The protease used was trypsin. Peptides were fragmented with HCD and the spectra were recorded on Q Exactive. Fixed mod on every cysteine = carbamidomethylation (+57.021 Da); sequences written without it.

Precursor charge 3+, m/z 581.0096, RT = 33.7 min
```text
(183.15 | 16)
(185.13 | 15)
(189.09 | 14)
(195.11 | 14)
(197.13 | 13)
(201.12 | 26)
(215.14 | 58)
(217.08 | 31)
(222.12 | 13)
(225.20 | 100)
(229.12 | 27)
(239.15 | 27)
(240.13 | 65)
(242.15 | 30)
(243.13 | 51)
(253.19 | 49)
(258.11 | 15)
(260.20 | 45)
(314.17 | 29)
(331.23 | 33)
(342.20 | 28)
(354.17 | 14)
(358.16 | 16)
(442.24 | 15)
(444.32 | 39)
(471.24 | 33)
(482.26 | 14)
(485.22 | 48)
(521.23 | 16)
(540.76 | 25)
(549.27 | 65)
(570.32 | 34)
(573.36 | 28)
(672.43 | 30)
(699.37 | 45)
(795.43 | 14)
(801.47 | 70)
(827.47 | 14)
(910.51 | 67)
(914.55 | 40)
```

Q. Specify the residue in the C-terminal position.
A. Lysine, K.

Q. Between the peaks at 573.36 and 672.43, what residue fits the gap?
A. The difference is 99.07, which corresponds to valine (V), residue mass 99.07.

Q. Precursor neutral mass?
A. That works out to 1740.007 Da: (m/z − 1.00728) × 3.

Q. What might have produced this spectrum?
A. KQELAEKLEVEIAIK, probability 99%

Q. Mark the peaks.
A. 801.47 [y7], 240.13 [b2-NH3], 260.20 [y2], 699.37 [b6], 914.55 [y8], 444.32 [y4], 570.32 [b5], 331.23 [y3], 471.24 [LEVE internal], 672.43 [y6], 314.17 [ELA internal], 342.20 [LEV internal], 573.36 [y5], 239.15 [b2-H2O], 358.16 [EVE internal], 827.47 [b7], 482.26 [b4-NH3]

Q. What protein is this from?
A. E3 ubiquitin-protein ligase TRIM21 (TRIM21, P19474), residues 149 to 163.

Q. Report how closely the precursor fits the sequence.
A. Computed m/z 581.0084, giving +2.1 ppm error.